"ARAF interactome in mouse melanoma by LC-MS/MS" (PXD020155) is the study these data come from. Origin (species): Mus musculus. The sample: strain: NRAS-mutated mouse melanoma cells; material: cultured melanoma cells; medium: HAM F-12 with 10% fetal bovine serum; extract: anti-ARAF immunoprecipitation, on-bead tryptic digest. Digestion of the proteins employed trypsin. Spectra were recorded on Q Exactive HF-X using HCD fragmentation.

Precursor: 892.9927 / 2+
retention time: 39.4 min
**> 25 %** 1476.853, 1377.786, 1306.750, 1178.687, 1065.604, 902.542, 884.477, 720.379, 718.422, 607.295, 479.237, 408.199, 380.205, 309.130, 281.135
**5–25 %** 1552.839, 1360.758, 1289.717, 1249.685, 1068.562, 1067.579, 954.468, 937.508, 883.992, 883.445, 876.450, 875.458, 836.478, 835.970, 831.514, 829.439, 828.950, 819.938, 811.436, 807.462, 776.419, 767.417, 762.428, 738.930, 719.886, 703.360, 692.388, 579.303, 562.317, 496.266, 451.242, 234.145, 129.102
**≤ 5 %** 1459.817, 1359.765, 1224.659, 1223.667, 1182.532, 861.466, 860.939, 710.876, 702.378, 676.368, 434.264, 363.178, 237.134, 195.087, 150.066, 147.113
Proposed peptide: GGGHVAQIYAIRQSISK
How sure: 0.99
Also possible: none found
PTMs: none | Calculated mass: 1783.9693 Da | Mass error: +0.9 ppm | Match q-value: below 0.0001 | Source protein: Small ribosomal subunit protein uS9 (Rps16, P14131) | Position in protein: 74-90 | Neutral mass: 1783.971 Da | Order not fixed by the main ion series: A10-I11
Peak assignments: 1377.786 (y(12)); 408.199 (b(5)); 309.130 (b(4)); 380.205 (a(5)); 1065.604 (y(9)); 720.379 (b(8)); 479.237 (b(6)); 884.477 (prec-NH3^2); 1306.750 (y(11)); 1178.687 (y(10)); 607.295 (b(7)); 281.135 (a(4)); 902.542 (y(8)); 1476.853 (y(13)); 718.422 (y(6)); 883.992 (prec-H2O^2); 451.242 (a(6)); 719.886 (b(14)^2); 776.419 (b(15)^2); 819.938 (b(16)^2); 234.145 (y(2)); 807.462 (y(14)^2); 883.445 (b(9)); 129.102 (y(1)-H2O); 767.417 (b(15)-H2O^2); 1360.758 (y(12)-NH3); 836.478 (y(15)^2 iso1); 1289.717 (y(11)-NH3); 692.388 (a(8)); 738.930 (y(13)^2); 579.303 (a(7)); 835.970 (y(15)^2); 562.317 (y(5)); 1223.667 (b(12)); 710.876 (b(14)-H2O^2); 1359.765 (y(12)-H2O); 1459.817 (y(13)-NH3); 195.087 (internal GH); 237.134 (internal HV); 676.368 (b(13)^2); 147.113 (y(1)); 434.264 (y(4))